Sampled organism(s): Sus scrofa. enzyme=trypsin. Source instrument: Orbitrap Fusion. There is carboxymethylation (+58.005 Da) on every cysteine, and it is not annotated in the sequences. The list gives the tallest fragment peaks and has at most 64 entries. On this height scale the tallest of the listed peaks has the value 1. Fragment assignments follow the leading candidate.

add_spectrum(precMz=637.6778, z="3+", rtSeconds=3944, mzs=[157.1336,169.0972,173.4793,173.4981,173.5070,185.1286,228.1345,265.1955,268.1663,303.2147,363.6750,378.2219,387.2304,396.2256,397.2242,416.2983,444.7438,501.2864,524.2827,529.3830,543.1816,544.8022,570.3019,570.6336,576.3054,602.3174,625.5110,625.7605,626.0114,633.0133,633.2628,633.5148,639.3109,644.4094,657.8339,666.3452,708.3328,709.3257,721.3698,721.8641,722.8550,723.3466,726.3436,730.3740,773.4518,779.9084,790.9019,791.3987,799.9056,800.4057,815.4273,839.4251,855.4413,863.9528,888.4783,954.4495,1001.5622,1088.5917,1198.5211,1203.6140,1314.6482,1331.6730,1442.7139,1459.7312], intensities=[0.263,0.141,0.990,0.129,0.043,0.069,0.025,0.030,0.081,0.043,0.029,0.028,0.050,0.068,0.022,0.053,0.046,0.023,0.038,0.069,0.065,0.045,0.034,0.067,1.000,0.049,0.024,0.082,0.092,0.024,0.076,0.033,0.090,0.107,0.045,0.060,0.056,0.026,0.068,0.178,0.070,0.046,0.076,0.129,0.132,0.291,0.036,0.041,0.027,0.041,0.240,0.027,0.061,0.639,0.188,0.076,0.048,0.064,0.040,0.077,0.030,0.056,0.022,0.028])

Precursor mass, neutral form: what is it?
The calculation (m/z − 1.00728) × 3 returns 1910.012 Da.

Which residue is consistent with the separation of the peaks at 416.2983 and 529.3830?
Observed 113.0847, residue mass 113.0841, matched to leucine or isoleucine (L/I).

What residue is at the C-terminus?
Lysine, symbol K.

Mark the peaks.
303.2147 -> y2 +RK | 416.2983 -> y3 +I | 529.3830 -> y4 +L | 265.1955 -> y4^2 | 644.4094 -> y5 +D | 773.4518 -> y6 +E | 387.2304 -> y6^2 | 888.4783 -> y7 +D | 444.7438 -> y7^2 | 1001.5622 -> y8 +L | 501.2864 -> y8^2 | 1088.5917 -> y9 +S | 544.8022 -> y9^2 | 1203.6140 -> y10 +D | 602.3174 -> y10^2 | 1331.6730 -> y11 +Q | 666.3452 -> y11^2 | 1459.7312 -> y12 +Q | 730.3740 -> y12^2 | 779.9084 -> y13^2 +V | 815.4273 -> y14^2 +A | 863.9528 -> y15^2 +P | 576.3054 -> y15^3 | 185.1286 -> b2 +AL | 378.2219 -> y6-H2O^2 | 1314.6482 -> y11-NH3 | 657.8339 -> y11-NH3^2 | 1442.7139 -> y12-NH3 | 721.3698 -> y12-H2O^2 | 721.8641 -> y12-NH3^2 | 855.4413 -> y15-NH3^2 | 157.1336 -> a2 | 169.0972 -> int PA | 228.1345 -> int VQ | 268.1663 -> int PAV | 396.2256 -> int PAVQ | 524.2827 -> int PAVQQ | 639.3109 -> int PAVQQD

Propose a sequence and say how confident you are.
ALPAVQQDSLDEDLIRK [near certain]